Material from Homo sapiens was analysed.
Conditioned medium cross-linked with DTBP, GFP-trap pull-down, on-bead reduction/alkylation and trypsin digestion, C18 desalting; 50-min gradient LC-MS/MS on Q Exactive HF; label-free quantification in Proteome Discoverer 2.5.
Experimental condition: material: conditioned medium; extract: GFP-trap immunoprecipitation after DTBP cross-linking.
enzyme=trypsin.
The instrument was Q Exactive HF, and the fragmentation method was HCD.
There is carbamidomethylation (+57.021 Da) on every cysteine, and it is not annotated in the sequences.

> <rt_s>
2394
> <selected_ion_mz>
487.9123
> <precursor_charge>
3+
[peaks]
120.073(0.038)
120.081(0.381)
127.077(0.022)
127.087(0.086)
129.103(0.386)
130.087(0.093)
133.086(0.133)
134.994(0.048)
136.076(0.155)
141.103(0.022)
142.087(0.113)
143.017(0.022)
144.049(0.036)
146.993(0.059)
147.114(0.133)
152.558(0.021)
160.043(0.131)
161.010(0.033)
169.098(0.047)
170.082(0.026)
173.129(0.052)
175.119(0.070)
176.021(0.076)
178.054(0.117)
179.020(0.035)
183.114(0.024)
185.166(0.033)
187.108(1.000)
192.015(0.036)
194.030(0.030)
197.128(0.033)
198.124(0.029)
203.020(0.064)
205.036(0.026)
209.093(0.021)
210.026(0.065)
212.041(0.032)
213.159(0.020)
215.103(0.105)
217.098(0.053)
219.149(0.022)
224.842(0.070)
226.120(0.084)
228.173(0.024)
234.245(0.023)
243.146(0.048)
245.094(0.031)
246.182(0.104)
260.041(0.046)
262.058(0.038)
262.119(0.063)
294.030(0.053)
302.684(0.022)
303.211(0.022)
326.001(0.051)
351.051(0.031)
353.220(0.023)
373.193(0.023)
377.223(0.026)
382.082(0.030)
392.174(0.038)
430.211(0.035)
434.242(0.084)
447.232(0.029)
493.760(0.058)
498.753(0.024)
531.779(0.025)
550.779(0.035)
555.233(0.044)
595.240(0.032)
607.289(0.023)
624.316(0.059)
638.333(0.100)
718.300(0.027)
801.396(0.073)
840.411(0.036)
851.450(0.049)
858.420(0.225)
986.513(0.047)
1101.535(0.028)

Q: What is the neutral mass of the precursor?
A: 1460.715 Da [(m/z − 1.00728) × 3].

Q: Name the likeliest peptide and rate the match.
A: DVFNKGYGFGMVK
Match confidence: confident, 99%

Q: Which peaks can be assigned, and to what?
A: {"187.108": "a2+", "129.103": "y1-H2O+", "120.081": "imm. F", "858.420": "y8+", "136.076": "imm. Y", "147.114": "y1+", "215.103": "b2+", "246.182": "y2+", "638.333": "y6+", "130.087": "y1-NH3+", "434.242": "y4+", "801.396": "y7+", "262.119": "int. FN", "624.316": "y11++", "493.760": "y9++", "243.146": "int. NK", "986.513": "y9+", "550.779": "y10++", "447.232": "int. FNKG", "377.223": "y3+", "228.173": "y2-H2O+"}

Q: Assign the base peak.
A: Peak at m/z 187.108, assigned a2+: the first 2 residues (DV), charge 1+, minus CO.

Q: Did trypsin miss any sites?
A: Yes, 1; the enzyme did not cut after K5.